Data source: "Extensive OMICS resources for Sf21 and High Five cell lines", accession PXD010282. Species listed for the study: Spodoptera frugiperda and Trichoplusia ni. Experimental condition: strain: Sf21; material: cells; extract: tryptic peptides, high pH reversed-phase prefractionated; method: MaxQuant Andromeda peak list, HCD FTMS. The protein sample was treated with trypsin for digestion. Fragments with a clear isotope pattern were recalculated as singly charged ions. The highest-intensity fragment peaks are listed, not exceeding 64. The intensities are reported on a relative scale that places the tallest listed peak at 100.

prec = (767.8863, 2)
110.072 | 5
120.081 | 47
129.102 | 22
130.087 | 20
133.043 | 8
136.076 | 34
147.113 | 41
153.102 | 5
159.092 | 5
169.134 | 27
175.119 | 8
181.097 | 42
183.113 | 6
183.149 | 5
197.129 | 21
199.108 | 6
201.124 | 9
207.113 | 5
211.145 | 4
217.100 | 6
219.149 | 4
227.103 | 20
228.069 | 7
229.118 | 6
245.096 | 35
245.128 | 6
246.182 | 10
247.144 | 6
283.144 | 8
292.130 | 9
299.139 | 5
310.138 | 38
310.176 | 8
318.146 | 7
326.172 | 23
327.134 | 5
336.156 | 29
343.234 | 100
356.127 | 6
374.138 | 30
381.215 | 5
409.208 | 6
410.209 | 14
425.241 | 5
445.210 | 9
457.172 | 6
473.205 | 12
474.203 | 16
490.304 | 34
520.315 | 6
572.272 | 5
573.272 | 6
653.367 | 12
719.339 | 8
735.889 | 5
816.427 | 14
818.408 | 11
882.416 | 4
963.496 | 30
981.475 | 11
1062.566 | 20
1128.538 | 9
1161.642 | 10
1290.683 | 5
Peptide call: M(ox)PEVVFYYFPVK (very strong)
Modifications: oxidation on M1 | Molecular formula: C77H107N13O18S | Theoretical neutral mass: 1533.7578 Da | Precursor error: +0.2 ppm | Order taken from the database: M1-P2
Matched peaks: 147.113: y1; 246.182: y2; 343.234: y3; 490.304: y4; 653.367: y5; 816.427: y6; 963.496: y7; 1062.566: y8; 1161.642: y9; 1290.683: y10; 245.096: b2; 374.138: b3; 473.205: b4; 572.272: b5; 719.339: b6; 882.416: b7; 129.102: y1-H2O; 130.087: y1-NH3; 181.097: b2-CH4SO; 310.138: b3-CH4SO; 356.127: b3-H2O; 409.208: b4-CH4SO; 818.408: b7-CH4SO; 981.475: b8-CH4SO; 1128.538: b9-CH4SO; 217.100: a2; 445.210: a4; 735.889: prec-CH4SO(2+); 169.134: internal PV-CO; 197.129: internal PV; 199.108: internal PE-CO; 201.124: internal EV-CO; 219.149: internal VF-CO; 227.103: internal PE; 229.118: internal EV; 245.128: internal FP; 247.144: internal VF; 299.139: internal YY-CO; 326.172: internal PEV; 327.134: internal YY; 410.209: internal VFY; 425.241: internal PEVV; 474.203: internal FYY; 573.272: internal VFYY; 120.081: F immonium; 136.076: Y immonium